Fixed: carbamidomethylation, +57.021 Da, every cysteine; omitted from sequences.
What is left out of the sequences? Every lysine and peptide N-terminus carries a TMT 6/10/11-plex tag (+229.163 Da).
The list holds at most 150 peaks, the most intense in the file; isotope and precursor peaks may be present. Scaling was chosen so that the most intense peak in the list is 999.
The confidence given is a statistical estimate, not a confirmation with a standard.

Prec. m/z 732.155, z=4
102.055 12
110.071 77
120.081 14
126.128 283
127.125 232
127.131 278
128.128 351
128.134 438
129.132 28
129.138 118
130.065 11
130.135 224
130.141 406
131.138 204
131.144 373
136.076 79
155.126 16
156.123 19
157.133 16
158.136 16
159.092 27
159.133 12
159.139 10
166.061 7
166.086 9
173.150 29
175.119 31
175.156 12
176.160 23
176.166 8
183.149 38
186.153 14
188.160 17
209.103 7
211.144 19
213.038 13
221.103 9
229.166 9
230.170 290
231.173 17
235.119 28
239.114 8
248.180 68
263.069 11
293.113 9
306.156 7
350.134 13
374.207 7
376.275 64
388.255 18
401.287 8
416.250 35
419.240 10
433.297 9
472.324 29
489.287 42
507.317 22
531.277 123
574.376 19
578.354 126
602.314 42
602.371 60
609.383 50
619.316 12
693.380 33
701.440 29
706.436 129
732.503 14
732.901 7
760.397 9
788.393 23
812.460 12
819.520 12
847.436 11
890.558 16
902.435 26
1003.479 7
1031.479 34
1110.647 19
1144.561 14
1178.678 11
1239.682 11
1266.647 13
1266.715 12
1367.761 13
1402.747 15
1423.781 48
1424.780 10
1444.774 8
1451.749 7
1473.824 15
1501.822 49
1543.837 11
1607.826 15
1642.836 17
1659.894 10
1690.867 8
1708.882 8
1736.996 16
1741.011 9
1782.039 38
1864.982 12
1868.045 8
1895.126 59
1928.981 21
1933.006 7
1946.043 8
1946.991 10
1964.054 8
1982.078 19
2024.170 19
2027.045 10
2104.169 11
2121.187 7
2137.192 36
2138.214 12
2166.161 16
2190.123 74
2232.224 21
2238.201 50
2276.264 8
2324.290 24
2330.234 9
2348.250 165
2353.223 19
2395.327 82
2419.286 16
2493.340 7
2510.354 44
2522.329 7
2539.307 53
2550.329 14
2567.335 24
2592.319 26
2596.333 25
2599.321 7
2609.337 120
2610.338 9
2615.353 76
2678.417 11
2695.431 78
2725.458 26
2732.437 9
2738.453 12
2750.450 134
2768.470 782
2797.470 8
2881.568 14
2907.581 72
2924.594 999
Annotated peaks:
y1 +K 376.275
y2 +M 507.317
y3 +A 578.354
y4 +D 693.380
y7 +SKE 1266.715
y8 +T 1367.761
y10 +KG 1782.039
y11 +L 1895.126
y12 +E 2024.170
y14 +WN 2324.290
y15 +A 2395.327
y16 +D 2510.354
b1 +W 416.250
b2 +D 531.277
b3 +A 602.314
b4 +W 788.393
b5 +N 902.435
b6 +E 1031.479
b7 +L 1144.561
b8 +K 1501.822
b10 +GT 1659.894
b12 +SK 2104.169
b14 +ED 2348.250
b15 +A 2419.286
b16 +M 2550.329
y13-NH3 2121.187
y16-NH3 2493.340
b14-H2O 2330.234
a1 388.255
a4 760.397
a6 1003.479
a8 1473.824
a16 2522.329
imm(E) 102.055
imm(W) 159.092
intact tag 230.170
reporter ion 126.128
reporter ion 127.125
reporter ion 127.131
reporter ion 128.128
reporter ion 128.134
reporter ion 129.132
reporter ion 129.138
reporter ion 130.135
reporter ion 130.141
reporter ion 131.138
reporter ion 131.144
intact tag iso1 231.173
Peptide candidates:
- WDAWNELKGTSKEDAMK | 0.99
Chemical formula: C120[13C]16H213N27[15N]4O37S
Monoisotopic mass: 2924.5878 Da
Intensity explained: 52%
Cleavages seen: 15 of 16
Source protein: Acyl-CoA-binding protein (DBI, P07108)
Protein's organism: Homo sapiens
Measured neutral mass: 2924.591 Da
Stretches of unproven order: S11-K12

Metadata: Sample: Homo sapiens. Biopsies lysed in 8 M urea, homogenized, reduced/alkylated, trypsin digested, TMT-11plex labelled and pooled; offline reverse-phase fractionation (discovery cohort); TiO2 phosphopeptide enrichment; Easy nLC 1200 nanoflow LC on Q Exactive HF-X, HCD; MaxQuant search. The proteins underwent trypsin digestion. Mass spectrometer: Q Exactive HF-X. The software merged each recognised isotope cluster into one peak at charge 1.